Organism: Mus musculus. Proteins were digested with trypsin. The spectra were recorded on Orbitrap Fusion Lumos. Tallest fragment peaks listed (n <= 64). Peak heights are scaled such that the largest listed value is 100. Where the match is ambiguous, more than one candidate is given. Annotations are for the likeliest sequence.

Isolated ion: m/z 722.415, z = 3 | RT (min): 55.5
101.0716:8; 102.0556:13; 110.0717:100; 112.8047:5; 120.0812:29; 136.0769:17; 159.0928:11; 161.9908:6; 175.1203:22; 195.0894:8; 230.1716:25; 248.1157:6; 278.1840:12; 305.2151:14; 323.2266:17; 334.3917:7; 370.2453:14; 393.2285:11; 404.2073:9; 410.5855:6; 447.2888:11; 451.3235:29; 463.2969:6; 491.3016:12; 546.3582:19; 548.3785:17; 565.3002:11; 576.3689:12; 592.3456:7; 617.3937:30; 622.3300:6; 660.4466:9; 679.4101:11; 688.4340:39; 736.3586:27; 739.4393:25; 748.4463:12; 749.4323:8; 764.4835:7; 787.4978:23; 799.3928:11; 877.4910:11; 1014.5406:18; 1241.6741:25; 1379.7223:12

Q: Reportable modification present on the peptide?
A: Yes - a TMTpro tag on the N-terminus.

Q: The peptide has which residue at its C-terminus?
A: R = arginine.

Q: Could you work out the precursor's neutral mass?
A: First m/z − 1.00728, then × 3: 2164.223 Da.

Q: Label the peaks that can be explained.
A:
102.0556	imm E
110.0717	imm H
120.0812	imm F
175.1203	y1
195.0894	int HG
305.2151	cleaved tag
393.2285	y3
447.2888	b2
491.3016	b8²⁺
546.3582	b3
617.3937	b4
688.4340	b5
748.4463	y6
787.4978	b6
877.4910	y7
1014.5406	y8
1241.6741	y11

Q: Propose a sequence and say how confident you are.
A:
  (+304.21)-AAVAAVHGAVHELLEFAR, probability 99%

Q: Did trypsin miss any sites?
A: No, none.

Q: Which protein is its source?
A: Breast cancer anti-estrogen resistance protein 1 (Bcar1, Q61140), residues 510 to 527.